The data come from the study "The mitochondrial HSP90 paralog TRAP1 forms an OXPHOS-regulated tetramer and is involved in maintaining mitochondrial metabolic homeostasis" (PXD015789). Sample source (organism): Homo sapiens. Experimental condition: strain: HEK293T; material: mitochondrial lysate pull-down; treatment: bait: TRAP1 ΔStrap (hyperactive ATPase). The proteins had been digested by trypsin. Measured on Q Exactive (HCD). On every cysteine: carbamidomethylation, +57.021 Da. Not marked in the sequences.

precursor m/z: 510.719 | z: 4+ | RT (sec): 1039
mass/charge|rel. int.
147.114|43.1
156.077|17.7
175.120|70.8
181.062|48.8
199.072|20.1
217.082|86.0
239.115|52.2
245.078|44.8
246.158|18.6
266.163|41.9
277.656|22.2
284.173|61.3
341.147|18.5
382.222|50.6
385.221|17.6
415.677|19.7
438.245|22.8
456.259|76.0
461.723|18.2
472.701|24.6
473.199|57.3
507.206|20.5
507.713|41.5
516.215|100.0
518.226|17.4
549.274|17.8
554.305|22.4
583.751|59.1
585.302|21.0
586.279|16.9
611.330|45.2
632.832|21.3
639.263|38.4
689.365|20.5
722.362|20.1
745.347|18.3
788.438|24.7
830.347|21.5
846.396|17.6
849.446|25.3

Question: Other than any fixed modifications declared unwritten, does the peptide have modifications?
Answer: No, there is none to report.

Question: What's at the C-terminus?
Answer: Lysine [K].

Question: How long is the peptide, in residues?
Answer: Peptide length = 16 residues.

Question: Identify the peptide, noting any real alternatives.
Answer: DEYERHNSYTCEATHK (prob. 0.99)

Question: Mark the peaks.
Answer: y1 (147.114); a2 (217.082); TH internal (239.115); b2 (245.078); y2-H2O (266.163); y2 (284.173); y3 (385.221); b6^2 (415.677); y4-H2O (438.245); y4 (456.259); b7^2 (472.701); b8-H2O^2 (507.206); b8^2 (516.215); y5 (585.302); YERH internal (586.279); b10-H2O^2 (639.263); b6 (830.347)

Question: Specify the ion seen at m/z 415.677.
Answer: m/z 415.677 corresponds to b6^2, i.e. the first 6 residues (DEYERH), charge 2+.